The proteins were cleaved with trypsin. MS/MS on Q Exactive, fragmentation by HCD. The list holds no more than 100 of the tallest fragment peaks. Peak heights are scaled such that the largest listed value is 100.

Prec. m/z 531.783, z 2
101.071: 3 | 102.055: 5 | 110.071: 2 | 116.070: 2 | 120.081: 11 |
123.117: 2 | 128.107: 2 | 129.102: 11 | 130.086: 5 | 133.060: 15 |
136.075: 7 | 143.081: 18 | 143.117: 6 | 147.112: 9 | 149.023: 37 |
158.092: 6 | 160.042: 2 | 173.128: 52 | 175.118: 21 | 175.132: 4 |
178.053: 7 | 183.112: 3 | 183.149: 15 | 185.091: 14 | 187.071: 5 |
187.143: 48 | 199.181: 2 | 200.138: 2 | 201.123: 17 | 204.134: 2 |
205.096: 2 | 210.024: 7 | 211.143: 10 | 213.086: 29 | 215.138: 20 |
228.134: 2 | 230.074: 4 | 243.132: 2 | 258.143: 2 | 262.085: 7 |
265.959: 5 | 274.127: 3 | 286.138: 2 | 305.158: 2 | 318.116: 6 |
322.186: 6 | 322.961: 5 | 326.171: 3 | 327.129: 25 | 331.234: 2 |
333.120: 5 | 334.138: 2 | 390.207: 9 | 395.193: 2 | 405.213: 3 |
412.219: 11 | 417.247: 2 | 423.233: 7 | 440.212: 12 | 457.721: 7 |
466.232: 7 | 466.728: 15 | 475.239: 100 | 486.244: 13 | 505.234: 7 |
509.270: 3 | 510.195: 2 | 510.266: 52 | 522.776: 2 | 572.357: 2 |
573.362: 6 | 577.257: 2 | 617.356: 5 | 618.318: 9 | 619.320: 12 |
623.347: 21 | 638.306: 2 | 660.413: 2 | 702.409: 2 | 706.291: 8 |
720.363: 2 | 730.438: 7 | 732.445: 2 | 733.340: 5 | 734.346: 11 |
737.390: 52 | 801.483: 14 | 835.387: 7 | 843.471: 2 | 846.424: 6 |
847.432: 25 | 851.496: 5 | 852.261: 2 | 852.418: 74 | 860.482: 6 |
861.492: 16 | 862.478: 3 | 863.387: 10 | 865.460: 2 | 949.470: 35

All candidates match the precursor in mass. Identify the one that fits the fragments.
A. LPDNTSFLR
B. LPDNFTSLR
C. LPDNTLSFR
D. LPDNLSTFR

Answer: D
Per candidate, the matched b and y ions number 9 for A, 9 for B, 10 for C and 12 for D.

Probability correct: 0.99
Assigned peaks: imm(F) 120.081 | y1-NH3 158.092 | internal-LS-CO 173.128 | y1 175.118 | internal-LS-H2O 183.112 | a2 183.149 | internal-PD-CO 185.091 | internal-NL-CO 200.138 | internal-LS 201.123 | b2 211.143 | internal-PD 213.086 | internal-NL 228.134 | internal-DN 230.074 | y2-NH3 305.158 | y2 322.186 | b3 326.171 | internal-PDN 327.129 | a4 412.219 | y3 423.233 | b4 440.212 | y8-H2O(2+) 466.232 | y8-NH3(2+) 466.728 | y8(2+) 475.239 | y4 510.266 | prec-H2O(2+) 522.776 | y5 623.347 | y6-NH3 720.363 | y6 737.390 | y7-NH3 835.387 | y7 852.418 | y8 949.470
Probably co-isolated: TLLDIDNTR, charge 2, m/z 530.78; its peaks: b2 215.138 | y3 390.207 | y4 505.234 | y5 618.318 | y6 733.340 | y7 846.424